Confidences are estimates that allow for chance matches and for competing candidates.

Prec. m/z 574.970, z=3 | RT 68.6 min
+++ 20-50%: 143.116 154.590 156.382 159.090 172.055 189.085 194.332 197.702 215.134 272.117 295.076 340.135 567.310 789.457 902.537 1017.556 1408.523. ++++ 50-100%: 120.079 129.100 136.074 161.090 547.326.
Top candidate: TSTSSLEDLEIPKFR
Posterior probability: 90%
Also possible: none
Elemental formula: C75H123N19O27 | Intensity explained: 45% | Backbone bonds with an ion: 5 of 14
Labelled peaks: {"y4": 547.326, "imm(F)": 120.079, "a2": 161.090, "y8": 1017.556, "y6": 789.457, "y7": 902.537, "b2": 189.085, "b3-18": 272.117}

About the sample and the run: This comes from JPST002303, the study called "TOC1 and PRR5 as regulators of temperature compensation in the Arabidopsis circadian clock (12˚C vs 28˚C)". Source organism: Arabidopsis thaliana. The study asks how the Arabidopsis circadian clock keeps a period near 24 h across ambient temperatures, focusing on the clock proteins TOC1 and PRR5 and their temperature-dependent degradation by the E3 ligase LKP2. These proteomics runs compare plants at 12 °C and 28 °C. Enzyme used for proteolysis: trypsin. Instrument: Orbitrap Exploris 480 (fragmentation by HCD).